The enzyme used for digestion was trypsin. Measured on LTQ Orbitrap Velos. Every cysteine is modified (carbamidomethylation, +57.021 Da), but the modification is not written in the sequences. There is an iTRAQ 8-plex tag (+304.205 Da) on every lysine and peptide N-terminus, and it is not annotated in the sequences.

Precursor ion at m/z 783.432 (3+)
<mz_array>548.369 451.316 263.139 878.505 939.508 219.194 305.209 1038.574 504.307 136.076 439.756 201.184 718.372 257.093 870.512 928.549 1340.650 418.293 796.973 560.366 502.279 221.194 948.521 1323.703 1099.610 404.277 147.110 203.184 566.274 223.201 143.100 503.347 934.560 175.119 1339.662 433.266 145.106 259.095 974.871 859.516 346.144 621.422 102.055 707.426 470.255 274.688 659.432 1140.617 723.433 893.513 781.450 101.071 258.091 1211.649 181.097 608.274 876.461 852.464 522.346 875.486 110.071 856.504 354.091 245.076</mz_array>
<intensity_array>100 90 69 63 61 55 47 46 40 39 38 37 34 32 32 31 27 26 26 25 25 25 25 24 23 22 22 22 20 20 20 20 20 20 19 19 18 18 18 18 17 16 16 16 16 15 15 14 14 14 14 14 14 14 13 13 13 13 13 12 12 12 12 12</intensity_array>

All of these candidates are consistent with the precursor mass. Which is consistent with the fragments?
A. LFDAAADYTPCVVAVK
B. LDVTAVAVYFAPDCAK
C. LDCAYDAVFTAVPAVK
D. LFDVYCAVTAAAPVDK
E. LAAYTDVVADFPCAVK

LAAYTDVVADFPCAVK, option E.

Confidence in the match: very high, 99%
Fragment annotation: 136.076 imm Y; 305.209 intact tag; 418.293 b1; 439.756 y5 2+; 451.316 y1; 560.366 b3; 621.422 y3; 723.433 b4; 781.450 y4; 878.505 y5; 939.508 b6; 1038.574 b7; 1211.649 y8; 1323.703 b10